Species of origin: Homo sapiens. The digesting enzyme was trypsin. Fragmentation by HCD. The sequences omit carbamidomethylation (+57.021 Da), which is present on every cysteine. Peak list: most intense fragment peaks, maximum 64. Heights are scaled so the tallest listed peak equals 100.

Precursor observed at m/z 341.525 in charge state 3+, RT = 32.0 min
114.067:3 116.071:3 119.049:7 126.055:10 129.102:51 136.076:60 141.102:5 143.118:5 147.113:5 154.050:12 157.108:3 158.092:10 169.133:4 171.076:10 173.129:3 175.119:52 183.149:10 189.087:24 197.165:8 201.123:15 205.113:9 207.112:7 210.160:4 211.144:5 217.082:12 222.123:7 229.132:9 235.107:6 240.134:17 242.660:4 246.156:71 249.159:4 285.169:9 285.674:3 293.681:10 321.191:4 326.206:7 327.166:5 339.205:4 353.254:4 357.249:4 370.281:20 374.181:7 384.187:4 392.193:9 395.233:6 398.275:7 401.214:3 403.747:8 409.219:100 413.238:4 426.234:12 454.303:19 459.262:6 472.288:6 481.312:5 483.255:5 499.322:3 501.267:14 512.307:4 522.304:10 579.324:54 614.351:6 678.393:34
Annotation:
175.119,y1
246.156,y2
409.219,y3
205.113,y3^2
522.304,y4
579.324,y5
678.393,y6
403.747,y7^2
217.082,b2
501.267,b5
614.351,b6
157.108,y1-H2O
158.092,y1-NH3
229.132,y2-NH3
392.193,y3-NH3
395.233,y7-NH3^2
459.262,y8-H2O^2
327.166,b3-H2O
426.234,b4-H2O
483.255,b5-H2O
189.087,a2
207.112,internal-YA-CO
235.107,internal-YA
398.275,internal-KVGL
136.076,Y immonium
Peptide call: SEKVGLYAR - almost certain
Elemental formula: C45H75N13O14
Theoretical neutral mass: 1021.5556 Da
Intensity explained: 63%
Species: Homo sapiens
Observed mass: 1021.553 Da
Order not shown by the fragments: S1-E2